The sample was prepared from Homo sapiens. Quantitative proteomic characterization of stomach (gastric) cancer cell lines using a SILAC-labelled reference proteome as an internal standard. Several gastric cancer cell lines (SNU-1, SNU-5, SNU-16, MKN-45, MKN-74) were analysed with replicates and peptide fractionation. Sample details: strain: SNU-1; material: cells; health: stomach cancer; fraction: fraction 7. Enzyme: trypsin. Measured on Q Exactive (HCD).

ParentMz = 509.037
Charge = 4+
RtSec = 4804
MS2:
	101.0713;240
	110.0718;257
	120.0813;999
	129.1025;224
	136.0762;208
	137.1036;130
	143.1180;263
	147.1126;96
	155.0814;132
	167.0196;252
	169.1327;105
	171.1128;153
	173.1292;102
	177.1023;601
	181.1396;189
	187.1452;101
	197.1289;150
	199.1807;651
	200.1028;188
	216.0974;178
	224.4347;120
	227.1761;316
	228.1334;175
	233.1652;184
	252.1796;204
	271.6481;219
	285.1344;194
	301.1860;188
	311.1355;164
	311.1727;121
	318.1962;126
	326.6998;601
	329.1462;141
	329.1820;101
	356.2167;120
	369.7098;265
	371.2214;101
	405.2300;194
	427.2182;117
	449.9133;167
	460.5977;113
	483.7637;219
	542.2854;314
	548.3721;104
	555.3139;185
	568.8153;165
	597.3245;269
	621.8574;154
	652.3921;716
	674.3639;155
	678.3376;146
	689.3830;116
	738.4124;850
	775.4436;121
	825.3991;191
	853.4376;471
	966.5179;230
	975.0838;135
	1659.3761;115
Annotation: 738.41 [y6] | 199.18 [a2] | 853.44 [y7] | 227.18 [b2] | 542.29 [y4] | 597.32 [y11 2+] | 369.71 [y6 2+] | 110.07 [Imm-H] | 101.07 [Imm-Q] | 966.52 [y8] | 271.65 [y4 2+] | 483.76 [y8 2+] | 405.23 [y3] | 181.14 [y1] | 555.31 [b5] | 216.10 [int TGG] | 228.13 [int GGI] | 568.82 [y10 2+] | 311.14 [int EAQ-H2O] | 674.36 [y13-H2O 2+] | 329.15 [int EAQ] | 318.20 [y2] | 356.22 [b3] | 427.22 [y7 2+] | 329.18 [int TGGI]
What it could be: {"LLEAQIATGGIIDPVHSHR[Label:13C(6)]": 0.99}
Modifications: a heavy SILAC label on R19 | Chemical formula: C83[13C]6H147N27O27 | Matched intensity: 46% | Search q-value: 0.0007 | Residues whose order the peaks leave open: A4-Q5, I6-T8, G10-I11, P14-V15